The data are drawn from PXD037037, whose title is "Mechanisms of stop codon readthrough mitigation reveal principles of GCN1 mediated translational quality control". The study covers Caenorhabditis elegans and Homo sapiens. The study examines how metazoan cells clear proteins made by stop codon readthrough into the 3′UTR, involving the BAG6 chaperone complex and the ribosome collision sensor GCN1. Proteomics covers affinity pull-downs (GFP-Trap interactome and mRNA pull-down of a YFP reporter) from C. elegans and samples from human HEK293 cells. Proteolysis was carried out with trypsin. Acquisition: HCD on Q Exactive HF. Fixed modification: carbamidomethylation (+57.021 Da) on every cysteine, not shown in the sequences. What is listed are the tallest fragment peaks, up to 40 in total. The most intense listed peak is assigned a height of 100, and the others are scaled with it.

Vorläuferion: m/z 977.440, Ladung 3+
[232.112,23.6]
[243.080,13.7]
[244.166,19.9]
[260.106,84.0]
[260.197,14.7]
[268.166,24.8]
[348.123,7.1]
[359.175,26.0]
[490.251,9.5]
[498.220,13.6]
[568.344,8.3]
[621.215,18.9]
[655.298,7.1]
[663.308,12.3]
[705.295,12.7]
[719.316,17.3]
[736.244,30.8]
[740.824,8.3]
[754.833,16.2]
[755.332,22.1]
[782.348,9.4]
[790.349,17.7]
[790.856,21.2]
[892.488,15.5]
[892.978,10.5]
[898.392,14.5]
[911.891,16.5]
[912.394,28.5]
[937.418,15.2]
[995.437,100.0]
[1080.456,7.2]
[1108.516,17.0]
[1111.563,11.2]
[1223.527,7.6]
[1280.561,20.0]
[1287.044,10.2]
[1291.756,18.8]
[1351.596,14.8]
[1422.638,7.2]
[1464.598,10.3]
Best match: VCVFGDQHHLDEAAAGDIPSM[+31.9898]SADDLK
Conf.: probable
Other possibilities: none
Calculated mass: 2929.2858 Da | Bond coverage: 13 of 26 | Neutral mass: 2929.298 Da | Residues the ladder does not order: V1-C2, F4-H9, L10-E12, S20-A23, L26-K27
Assigned peaks:
260.197	y2
490.251	y4
898.392	y8
995.437	y9
498.220	y9^2+
1108.516	y10
1223.527	y11
1280.561	y12
1351.596	y13
1422.638	y14
260.106	b2
359.175	b3
1080.456	b9
719.316	b12^2+
754.833	b13^2+
790.349	b14^2+
911.891	b17^2+
232.112	a2
348.123	int PSM[+31.9898]
621.215	int PSM[+31.9898]SAD
755.332	b13^2+ 13C
790.856	b14^2+ 13C
912.394	b17^2+ 13C